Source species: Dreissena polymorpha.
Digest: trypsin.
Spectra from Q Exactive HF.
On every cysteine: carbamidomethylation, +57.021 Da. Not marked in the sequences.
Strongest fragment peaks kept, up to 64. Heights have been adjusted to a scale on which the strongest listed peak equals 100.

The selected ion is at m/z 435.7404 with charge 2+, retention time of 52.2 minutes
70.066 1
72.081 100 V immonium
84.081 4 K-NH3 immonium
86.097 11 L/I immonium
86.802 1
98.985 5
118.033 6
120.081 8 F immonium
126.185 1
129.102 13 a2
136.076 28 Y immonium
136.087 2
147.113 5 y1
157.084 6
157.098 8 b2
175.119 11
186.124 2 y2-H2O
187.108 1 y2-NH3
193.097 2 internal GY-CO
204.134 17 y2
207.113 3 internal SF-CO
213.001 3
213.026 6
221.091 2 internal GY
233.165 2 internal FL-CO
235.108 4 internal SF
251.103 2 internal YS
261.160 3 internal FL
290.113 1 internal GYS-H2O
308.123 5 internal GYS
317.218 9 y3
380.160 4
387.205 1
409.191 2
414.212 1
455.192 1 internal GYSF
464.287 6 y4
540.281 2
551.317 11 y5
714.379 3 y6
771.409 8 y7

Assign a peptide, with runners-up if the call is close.
1. VGYSFLGK, 99%

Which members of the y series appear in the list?
y1, y2, y3, y4, y5, y6 and y7.